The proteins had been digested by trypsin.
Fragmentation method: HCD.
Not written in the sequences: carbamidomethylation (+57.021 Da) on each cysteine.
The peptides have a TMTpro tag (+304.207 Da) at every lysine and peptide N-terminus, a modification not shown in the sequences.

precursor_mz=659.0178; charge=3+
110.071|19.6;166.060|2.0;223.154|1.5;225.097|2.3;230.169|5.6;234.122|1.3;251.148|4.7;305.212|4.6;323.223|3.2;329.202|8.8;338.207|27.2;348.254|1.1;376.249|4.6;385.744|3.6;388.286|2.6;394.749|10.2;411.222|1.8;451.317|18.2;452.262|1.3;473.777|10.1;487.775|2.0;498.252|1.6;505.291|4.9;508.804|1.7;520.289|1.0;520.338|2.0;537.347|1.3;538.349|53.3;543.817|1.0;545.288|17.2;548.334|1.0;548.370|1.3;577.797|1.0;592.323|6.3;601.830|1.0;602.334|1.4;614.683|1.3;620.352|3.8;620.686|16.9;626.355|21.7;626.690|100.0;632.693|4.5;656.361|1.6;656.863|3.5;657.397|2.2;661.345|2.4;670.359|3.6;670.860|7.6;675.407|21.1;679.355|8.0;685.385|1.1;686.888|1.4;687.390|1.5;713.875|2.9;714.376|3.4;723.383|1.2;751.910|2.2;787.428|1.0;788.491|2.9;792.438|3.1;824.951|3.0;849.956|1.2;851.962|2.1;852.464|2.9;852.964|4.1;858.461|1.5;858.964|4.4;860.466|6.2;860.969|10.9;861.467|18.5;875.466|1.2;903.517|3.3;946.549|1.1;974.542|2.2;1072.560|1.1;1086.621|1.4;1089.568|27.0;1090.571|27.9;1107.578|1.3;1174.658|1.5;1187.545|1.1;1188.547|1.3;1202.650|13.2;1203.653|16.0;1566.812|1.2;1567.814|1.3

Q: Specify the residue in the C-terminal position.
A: It is lysine (K).

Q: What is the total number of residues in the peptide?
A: The peptide has 12 residues.

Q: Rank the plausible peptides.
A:
- AESSLS(ph)LDIHSK	99%

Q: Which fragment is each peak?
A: 538.349 = y2, 1090.571 = b8-H3PO4 13C, 338.207 = y3++, 1089.568 = b8-H3PO4, 626.355 = precursor-H3PO4+++, 675.407 = y3, 110.071 = immonium H, 861.467 = b6-H3PO4, 451.317 = y1, 1203.653 = b9-H3PO4 13C, 1202.650 = b9-H3PO4, 394.749 = y4++, 329.202 = y3-H2O++, 679.355 = b4, 592.323 = b3, 505.291 = b2, 251.148 = int(IH), 376.249 = b1, 305.212 = whole tag, 385.744 = y4-H2O++, 670.359 = b10-H3PO4++, 714.376 = b11-H3PO4++ 13C, 903.517 = y5, 792.438 = b5, 713.875 = b11-H3PO4++, 788.491 = y4, 661.345 = b4-H2O, 225.097 = int(HS), 657.397 = y3-H2O, 974.542 = b7-H3PO4, 520.338 = y2-H2O, 508.804 = y6++, 687.390 = y10-H3PO4++ 13C, 223.154 = int(IH-CO), 686.888 = y10-H3PO4++, 1188.547 = b8 13C, 452.262 = y5++, 1187.545 = b8, 348.254 = a1

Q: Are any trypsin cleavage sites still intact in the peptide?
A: None were missed.